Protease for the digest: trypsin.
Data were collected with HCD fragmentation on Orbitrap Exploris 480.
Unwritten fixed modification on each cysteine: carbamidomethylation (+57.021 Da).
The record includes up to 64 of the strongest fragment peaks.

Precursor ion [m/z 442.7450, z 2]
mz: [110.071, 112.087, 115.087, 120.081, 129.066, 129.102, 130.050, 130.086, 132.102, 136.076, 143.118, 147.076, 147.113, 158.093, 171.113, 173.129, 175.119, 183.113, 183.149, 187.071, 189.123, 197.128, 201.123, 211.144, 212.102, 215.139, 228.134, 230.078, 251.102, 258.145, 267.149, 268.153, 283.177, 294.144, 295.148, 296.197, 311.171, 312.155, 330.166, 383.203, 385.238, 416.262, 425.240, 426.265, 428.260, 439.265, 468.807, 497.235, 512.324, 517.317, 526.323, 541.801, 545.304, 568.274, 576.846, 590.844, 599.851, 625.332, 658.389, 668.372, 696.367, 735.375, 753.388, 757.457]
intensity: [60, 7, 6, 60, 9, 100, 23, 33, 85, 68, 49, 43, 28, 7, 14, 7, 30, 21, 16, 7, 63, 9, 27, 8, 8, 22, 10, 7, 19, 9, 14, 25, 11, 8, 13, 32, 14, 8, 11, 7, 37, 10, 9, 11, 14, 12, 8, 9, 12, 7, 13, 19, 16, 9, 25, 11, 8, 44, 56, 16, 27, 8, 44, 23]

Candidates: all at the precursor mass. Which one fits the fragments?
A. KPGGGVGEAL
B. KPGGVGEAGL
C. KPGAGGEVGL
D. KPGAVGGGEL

(B)

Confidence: confident, 99%
Interpreted peaks: {"132.102": "y1", "189.123": "y2", "283.177": "b3", "439.265": "b5", "625.332": "b7", "696.367": "b8", "753.388": "b9", "171.113": "y2-H2O", "735.375": "b9-H2O", "668.372": "a8", "212.102": "internal PGG", "311.171": "internal PGGV", "497.235": "internal PGGVGE"}